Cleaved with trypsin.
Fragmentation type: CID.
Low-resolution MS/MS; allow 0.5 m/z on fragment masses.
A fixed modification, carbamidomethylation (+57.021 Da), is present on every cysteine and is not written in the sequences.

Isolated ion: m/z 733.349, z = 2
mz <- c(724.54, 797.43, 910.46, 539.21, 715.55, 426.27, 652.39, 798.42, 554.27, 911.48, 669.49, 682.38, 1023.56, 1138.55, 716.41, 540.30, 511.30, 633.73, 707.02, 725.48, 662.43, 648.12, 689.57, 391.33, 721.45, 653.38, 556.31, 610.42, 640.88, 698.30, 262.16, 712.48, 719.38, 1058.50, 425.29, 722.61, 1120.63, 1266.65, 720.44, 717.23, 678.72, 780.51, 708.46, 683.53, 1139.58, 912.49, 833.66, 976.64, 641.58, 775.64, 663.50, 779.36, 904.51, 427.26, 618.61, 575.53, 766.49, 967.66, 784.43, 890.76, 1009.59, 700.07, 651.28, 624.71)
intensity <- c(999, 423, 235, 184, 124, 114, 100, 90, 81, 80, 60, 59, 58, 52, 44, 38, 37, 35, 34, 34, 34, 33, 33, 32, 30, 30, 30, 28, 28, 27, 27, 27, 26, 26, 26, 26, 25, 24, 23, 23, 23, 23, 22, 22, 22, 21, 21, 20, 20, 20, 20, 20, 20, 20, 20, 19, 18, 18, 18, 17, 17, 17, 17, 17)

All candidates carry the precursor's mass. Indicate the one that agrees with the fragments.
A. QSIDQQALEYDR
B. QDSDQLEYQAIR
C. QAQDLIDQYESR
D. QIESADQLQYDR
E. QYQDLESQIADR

The answer is C, QAQDLIDQYESR. Matched b and y ions per candidate: 4 for A, 2 for B, 14 for C, 1 for D and 3 for E.

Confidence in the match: almost certain, 99%
Peak labels: y2 (262.16), y3 (391.33), b4-H2O (425.29), b4-NH3 (426.27), b4-NH3 iso1 (427.26), b5-NH3 (539.21), b5-NH3 iso1 (540.30), y4 (554.27), b5 (556.31), b6-NH3 (652.39), b6-NH3 iso1 (653.38), y5 (682.38), y5 iso1 (683.53), precursor-H2O 2+ (724.54), y6-H2O (779.36), b7 (784.43), y6 (797.43), y6 iso1 (798.42), y7 (910.46), y7 iso1 (911.48), b8 (912.49), y8 (1023.56), b9-NH3 (1058.50), y9-H2O (1120.63), y9 (1138.55), y9 iso1 (1139.58), y10 (1266.65)